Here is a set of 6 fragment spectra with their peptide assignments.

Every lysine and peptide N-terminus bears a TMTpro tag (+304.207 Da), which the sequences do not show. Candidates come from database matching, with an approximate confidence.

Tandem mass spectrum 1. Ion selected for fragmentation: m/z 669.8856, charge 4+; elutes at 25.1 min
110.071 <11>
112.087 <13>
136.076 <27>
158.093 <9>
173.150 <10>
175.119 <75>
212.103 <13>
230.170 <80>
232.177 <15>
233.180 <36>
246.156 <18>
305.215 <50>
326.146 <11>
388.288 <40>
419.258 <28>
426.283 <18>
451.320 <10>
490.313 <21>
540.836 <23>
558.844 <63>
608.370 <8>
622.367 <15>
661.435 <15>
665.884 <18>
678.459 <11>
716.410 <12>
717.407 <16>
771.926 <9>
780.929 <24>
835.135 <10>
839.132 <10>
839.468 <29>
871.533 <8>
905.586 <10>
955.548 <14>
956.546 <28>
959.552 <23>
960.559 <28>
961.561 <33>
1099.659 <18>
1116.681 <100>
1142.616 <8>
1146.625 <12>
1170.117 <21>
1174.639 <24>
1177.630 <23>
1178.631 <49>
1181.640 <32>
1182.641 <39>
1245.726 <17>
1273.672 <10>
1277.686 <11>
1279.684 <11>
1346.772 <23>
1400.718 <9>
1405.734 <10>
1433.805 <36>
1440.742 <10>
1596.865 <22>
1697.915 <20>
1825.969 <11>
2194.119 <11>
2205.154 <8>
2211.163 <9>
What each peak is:
1116.681  y7
175.119  y1
558.844  y7 2+
305.215  whole tag
1433.805  y10
419.258  b1
136.076  imm Y
780.929  b8 2+
1346.772  y9
540.836  b4 2+
1596.865  y11
490.313  b3 2+
1697.915  y12
426.283  b2 2+
246.156  y2
665.884  b6 2+
1099.659  y7-NH3
1245.726  y8
717.407  y10 2+
622.367  b5 2+
661.435  y3-NH3
212.103  int(PN)
112.087  imm R-NH3
716.410  b7 2+
326.146  int(PNN)
1825.969  y13
678.459  y3
905.586  y5
158.093  y1-NH3
771.926  b8-H2O 2+
871.533  int(PNNLK)
Likeliest peptide: NKQTYSTEPNNLKAR
Conf.: 99%
Lower-ranked matches: nothing close
PTMs: only the fixed ones | Taxon: Homo sapiens

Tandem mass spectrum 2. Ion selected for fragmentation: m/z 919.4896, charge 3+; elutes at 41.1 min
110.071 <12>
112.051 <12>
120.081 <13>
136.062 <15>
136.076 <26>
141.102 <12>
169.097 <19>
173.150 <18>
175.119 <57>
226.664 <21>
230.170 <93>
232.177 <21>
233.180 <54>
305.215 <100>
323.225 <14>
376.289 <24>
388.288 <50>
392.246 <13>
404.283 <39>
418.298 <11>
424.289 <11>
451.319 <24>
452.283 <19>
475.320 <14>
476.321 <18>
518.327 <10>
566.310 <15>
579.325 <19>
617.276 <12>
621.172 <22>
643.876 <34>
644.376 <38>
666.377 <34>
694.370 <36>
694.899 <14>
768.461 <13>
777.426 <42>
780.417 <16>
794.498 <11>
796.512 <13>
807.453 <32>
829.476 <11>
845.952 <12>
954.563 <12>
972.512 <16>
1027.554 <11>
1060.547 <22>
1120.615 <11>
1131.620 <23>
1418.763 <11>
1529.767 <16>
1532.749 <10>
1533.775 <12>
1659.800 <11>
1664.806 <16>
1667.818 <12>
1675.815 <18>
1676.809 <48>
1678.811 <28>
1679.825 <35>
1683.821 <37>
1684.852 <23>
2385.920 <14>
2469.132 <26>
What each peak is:
305.215  whole tag
666.377  b3
136.076  imm Y
451.319  y1
452.283  b1
780.417  b4
120.081  imm F
424.289  a1
829.476  y4
Likeliest peptide: FVDNM(ox)YKGGQYYNTK
Conf.: 90%
Lower-ranked matches: nothing close
PTMs: oxidation on M5 | Taxon: Homo sapiens

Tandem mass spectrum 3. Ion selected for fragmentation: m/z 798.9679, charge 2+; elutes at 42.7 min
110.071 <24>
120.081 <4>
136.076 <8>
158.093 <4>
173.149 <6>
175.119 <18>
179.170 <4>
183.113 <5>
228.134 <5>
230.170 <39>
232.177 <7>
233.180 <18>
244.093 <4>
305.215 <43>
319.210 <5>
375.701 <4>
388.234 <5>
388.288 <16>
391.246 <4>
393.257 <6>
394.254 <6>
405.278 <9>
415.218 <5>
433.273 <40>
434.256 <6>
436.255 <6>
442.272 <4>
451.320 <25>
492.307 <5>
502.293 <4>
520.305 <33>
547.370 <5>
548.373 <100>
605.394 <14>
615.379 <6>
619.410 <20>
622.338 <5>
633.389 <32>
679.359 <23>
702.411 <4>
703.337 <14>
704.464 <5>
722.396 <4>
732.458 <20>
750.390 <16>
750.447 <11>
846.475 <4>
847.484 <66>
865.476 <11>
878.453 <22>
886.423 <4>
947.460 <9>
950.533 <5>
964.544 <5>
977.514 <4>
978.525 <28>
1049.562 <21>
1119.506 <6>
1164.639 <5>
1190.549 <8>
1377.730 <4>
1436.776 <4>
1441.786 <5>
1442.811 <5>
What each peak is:
548.373  y2
847.484  b5
305.215  whole tag
433.273  b1
520.305  b2
633.389  b3
978.525  b6
451.320  y1
1049.562  b7
619.410  y3
732.458  b4
605.394  a3
750.447  y4
865.476  y5
405.278  a1
615.379  b3-H2O
415.218  int(SLVD)
704.464  a4
964.544  y6
950.533  a6
492.307  a2
502.293  b2-H2O
Likeliest peptide: QSLVDMAPK
Conf.: 99%
Lower-ranked matches: nothing close
PTMs: only the fixed ones | Taxon: Homo sapiens

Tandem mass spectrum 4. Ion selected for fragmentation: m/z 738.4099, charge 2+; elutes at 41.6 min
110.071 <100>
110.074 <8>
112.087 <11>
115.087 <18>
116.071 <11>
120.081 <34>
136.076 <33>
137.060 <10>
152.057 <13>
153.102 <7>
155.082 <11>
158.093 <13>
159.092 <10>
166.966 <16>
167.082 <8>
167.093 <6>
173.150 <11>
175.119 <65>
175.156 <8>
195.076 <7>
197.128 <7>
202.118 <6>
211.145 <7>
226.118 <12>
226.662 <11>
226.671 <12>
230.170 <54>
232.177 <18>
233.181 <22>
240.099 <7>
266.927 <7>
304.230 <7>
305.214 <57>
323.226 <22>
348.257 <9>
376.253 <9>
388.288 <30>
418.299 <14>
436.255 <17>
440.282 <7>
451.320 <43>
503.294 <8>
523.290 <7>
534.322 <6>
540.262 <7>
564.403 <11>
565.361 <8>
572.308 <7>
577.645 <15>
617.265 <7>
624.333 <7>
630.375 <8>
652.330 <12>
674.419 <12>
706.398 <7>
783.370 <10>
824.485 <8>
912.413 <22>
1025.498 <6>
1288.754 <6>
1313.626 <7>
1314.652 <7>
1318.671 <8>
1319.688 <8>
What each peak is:
305.214  whole tag
451.320  y1
912.413  b5
436.255  b1
652.330  b3
564.403  y2
783.370  b4
824.485  y4
523.290  b2
624.333  a3
1025.498  b6
Likeliest peptide: MSEMELK
Conf.: 90%
Lower-ranked matches: nothing close
PTMs: only the fixed ones | Taxon: Homo sapiens

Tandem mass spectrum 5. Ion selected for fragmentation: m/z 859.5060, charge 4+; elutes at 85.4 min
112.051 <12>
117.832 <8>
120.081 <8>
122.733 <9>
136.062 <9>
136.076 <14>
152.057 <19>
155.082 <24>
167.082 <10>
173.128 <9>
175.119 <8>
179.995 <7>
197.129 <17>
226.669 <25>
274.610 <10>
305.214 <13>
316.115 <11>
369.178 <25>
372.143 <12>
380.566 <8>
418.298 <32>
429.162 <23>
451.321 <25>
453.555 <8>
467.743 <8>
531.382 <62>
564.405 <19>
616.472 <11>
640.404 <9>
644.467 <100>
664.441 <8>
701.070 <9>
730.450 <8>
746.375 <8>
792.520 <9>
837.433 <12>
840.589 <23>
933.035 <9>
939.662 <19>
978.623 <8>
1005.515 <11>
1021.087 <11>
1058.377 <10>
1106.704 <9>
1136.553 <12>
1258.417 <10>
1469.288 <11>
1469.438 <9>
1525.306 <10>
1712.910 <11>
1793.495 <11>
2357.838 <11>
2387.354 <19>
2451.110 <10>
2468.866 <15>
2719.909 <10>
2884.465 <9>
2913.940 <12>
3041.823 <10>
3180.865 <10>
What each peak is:
644.467  b3
531.382  b2
418.298  b1
369.178  int(PGVD)
840.589  b5
939.662  b6
305.214  whole tag
616.472  a3
640.404  y8 2+
175.119  y1
664.441  y3
120.081  imm F
Likeliest peptide: LLIPVVPGVDSLNSAM(ox)AASILLFEGKR
Conf.: 90%
Lower-ranked matches: nothing close
PTMs: oxidation on M16 | Taxon: Homo sapiens

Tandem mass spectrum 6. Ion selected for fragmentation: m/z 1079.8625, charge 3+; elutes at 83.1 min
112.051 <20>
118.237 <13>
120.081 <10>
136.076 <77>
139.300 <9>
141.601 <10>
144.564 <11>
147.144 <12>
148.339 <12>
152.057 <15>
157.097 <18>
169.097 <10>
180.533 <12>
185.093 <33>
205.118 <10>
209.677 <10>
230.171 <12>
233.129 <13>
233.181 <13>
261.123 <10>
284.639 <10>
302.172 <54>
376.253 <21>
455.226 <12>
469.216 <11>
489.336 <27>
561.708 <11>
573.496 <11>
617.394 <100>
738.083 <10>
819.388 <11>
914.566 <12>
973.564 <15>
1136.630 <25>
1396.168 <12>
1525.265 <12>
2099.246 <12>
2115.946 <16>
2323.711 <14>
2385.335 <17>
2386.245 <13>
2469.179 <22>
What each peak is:
617.394  b3
136.076  imm Y
302.172  y3
185.093  int(PS)
489.336  b2
1136.630  b8
376.253  b1
157.097  int(PS-CO)
973.564  b7
233.129  int(YP-CO)
455.226  int(PAGTQ)
169.097  int(PA)
261.123  int(YP)
120.081  imm F
205.118  y2
Likeliest peptide: ALQPSTAYYPAGTQLFM(ox)NYTAYYPSV
Conf.: 90%
Lower-ranked matches: nothing close
PTMs: oxidation on M17 | Taxon: Homo sapiens

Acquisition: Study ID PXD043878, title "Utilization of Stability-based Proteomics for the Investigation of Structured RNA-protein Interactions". Organism of origin: Homo sapiens. Sample conditions: strain: LNCaP; material: nuclear lysate. The peptides result from digestion with trypsin. Fragmentation by HCD; spectra measured on Orbitrap Exploris 480.